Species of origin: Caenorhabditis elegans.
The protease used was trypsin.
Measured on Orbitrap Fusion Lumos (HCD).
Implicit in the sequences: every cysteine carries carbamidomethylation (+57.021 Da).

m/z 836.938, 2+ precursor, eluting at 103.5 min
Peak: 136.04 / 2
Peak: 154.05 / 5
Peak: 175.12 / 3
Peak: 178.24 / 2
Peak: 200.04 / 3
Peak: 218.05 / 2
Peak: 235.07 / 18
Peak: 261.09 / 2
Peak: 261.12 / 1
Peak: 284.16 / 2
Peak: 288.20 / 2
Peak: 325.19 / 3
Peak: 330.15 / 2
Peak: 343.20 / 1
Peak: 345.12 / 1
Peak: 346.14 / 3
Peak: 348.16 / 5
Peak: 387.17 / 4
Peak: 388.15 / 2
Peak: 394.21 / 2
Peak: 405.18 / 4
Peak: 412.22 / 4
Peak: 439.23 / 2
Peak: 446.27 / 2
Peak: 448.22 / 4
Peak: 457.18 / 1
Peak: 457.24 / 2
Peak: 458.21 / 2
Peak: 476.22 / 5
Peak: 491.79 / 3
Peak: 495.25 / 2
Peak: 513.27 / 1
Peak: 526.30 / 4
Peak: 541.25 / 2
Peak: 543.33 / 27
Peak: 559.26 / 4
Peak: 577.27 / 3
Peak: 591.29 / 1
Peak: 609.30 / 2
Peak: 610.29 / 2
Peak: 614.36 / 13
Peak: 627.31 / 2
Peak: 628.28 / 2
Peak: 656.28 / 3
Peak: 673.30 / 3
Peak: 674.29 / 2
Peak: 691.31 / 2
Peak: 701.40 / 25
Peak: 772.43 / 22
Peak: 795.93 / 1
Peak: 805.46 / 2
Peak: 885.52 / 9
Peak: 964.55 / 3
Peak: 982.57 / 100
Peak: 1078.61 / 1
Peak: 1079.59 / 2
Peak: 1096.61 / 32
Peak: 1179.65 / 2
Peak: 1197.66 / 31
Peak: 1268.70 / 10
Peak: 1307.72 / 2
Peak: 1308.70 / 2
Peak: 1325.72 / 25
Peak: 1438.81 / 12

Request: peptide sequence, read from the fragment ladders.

At charge 2+, a precursor m/z of 836.938 gives a neutral mass of 1671.861 Da.

From a start of water plus a proton (19.018), the y ions read from the C-terminal end:
y1 175.12: +156.10 = R
y2 288.20: +113.08 = L/I
y4 446.27: +158.07 = a gap that fits A + S, or G + T (order open)
y5 543.33: +97.06 = P
y6 614.36: +71.03 = A
y7 701.40: +87.04 = S
y8 772.43: +71.03 = A
y9 885.52: +113.09 = L/I
y10 982.57: +97.05 = P
y11 1096.61: +114.04 = N
y12 1197.66: +101.05 = T
y13 1268.70: +71.04 = A
y14 1325.72: +57.02 = G
y15 1438.81: +113.09 = L/I
Going from the last y ion to the whole peptide (MH+): 234.06 = a gap that fits M(+15.99) + S (order open)

b series read N-terminus first; origin at a proton (1.007):
b2 235.07: +234.06 = a gap that fits M(+15.99) + S (order open)
b3 348.16: +113.09 = L/I
b4 405.18: +57.02 = G
b5 476.22: +71.04 = A
b6 577.27: +101.05 = T
b7 691.31: +114.04 = N

Together the steps give {234.06}LGATNPLASAP{158.07}LR, with each open stretch written as its mass. L stands for leucine or isoleucine, which have the same mass.

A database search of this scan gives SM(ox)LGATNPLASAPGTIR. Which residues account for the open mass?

234.06: SM(ox), 234.067 by calculation
158.07: GT, 158.069 by calculation
Its calculated mass is 1671.861 Da, and the precursor gives 1671.861.

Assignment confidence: 99%
Fragment assignments:
175.12 y1
235.07 b2
284.16 b3-CH4SO
288.20 y2
325.19 int. NPL
330.15 b3-H2O
343.20 int. LGAT
348.16 b3
387.17 b4-H2O
405.18 b4
412.22 b5-CH4SO
446.27 y4
448.22 a5
458.21 b5-H2O
476.22 b5
491.79 y10 2+
513.27 b6-CH4SO
526.30 y5-NH3
543.33 y5
559.26 b6-H2O
577.27 b6
614.36 y6
627.31 b7-CH4SO
673.30 b7-H2O
674.29 b7-NH3
691.31 b7
701.40 y7
772.43 y8
885.52 y9
964.55 y10-H2O
982.57 y10
1078.61 y11-H2O
1079.59 y11-NH3
1096.61 y11
1179.65 y12-H2O
1197.66 y12
1268.70 y13
1307.72 y14-H2O
1308.70 y14-NH3
1325.72 y14
1438.81 y15